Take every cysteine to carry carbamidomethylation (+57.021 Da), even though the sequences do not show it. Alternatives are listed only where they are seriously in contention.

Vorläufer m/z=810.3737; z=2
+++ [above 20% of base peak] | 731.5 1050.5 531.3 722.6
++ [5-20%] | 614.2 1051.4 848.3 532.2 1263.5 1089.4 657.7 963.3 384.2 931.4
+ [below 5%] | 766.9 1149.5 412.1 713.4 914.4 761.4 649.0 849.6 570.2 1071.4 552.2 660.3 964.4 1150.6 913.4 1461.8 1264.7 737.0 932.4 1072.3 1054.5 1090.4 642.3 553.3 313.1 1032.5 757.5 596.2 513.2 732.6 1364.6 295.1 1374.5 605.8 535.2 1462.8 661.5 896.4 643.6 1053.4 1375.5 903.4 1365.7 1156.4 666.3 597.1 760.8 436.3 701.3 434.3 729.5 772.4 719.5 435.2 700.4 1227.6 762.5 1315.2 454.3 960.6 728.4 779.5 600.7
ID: SAPTNVSDSTEPKASE, firm
Mass error: +0.4 ppm | Bonds covered: 10 of 15 | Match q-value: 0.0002 | Taxon: Schizosaccharomyces pombe | Precursor neutral mass: 1618.733 Da
Interpreted peaks:
- y14 2+, 731.5
- y10, 1050.5
- y5, 531.3
- y14-H2O 2+, 722.6
- y10 13C, 1051.4
- y8, 848.3
- y5 13C, 532.2
- y12, 1263.5
- b11, 1089.4
- y9, 963.3
- y15 2+, 766.9
- y11, 1149.5
- y7, 761.4
- b6, 570.2
- b11-H2O, 1071.4
- b6-H2O, 552.2
- y6, 660.3
- y9 13C, 964.4
- y11 13C, 1150.6
- y12 13C, 1264.7
- b11 13C, 1090.4
- y6-H2O, 642.3
- y10-H2O, 1032.5
- y5-H2O, 513.2
- y7 13C, 762.5

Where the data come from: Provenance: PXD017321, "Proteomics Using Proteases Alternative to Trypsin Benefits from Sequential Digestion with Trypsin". In terms of species, the sample is from Schizosaccharomyces pombe OY26. Sample details: strain: oy26; material: whole cell lysate; extract: in-gel digest with GluC. Proteolysis was carried out with Glu-C. Mass spectrometer: LTQ Orbitrap Elite. Fragmentation method: CID. Fragment tolerance: 0.5 m/z.